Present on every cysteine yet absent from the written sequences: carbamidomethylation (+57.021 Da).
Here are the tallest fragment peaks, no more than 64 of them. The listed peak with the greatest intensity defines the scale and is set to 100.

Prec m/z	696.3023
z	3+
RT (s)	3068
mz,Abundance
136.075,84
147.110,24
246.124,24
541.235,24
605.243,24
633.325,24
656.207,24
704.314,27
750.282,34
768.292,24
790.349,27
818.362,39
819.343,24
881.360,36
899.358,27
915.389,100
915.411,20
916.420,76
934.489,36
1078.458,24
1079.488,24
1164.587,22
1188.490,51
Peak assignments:
136.075	immonium Y
246.124	a2
541.235	y4
704.314	y5
750.282	b6-18
768.292	b6
790.349	y12-18(2+)
818.362	y6
881.360	b7
915.411	y7
1078.458	y8
First choice: ICDTDYIQYPNYCSFK [highly likely]
Molecular formula: C93H131N21O30S2
Intensity explained: 44%
Bonds covered: 7 of 15
Residues whose order the peaks leave open: I1-Y6, C13-K16

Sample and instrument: The study covers Pan troglodytes and Pongo pygmaeus. Enzyme: trypsin. Instrument for these spectra: Orbitrap Fusion.